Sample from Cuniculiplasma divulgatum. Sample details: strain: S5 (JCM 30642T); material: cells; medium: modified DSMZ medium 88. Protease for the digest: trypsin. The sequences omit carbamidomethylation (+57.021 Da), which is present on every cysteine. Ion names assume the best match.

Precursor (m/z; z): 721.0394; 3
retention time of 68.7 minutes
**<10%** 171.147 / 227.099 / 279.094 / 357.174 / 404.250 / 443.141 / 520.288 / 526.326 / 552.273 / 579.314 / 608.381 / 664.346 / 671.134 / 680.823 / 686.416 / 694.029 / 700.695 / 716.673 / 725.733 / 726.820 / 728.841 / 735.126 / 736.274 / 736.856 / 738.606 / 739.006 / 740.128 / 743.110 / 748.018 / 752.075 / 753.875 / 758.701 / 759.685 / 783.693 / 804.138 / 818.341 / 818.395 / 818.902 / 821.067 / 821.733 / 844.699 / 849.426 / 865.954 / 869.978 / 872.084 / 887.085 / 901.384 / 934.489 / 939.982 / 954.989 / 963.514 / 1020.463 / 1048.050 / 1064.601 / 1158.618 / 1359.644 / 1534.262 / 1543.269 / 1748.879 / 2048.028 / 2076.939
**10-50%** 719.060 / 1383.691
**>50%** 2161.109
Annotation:
| m/z | ion |
|---|---|
| 1020.463 | y8 |
| 1359.644 | y11 |
| 818.395 | y13²⁺ |
| 1748.879 | y14 |
| 2048.028 | y17 |
| 526.326 | b5 |
| 2161.109 | precursor |
| 818.902 | y13²⁺ isotope |
Suggested sequence: LGIELYIPEITENDEKER
Match confidence: 90%
Could also be: n/a
PTMs: none | Molecular formula: C95H153N23O34 | Calculated monoisotopic mass: 2160.0950 Da | Error: +0.6 ppm | Bonds covered: 5 of 17 | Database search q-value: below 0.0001 | Measured neutral mass: 2160.096 Da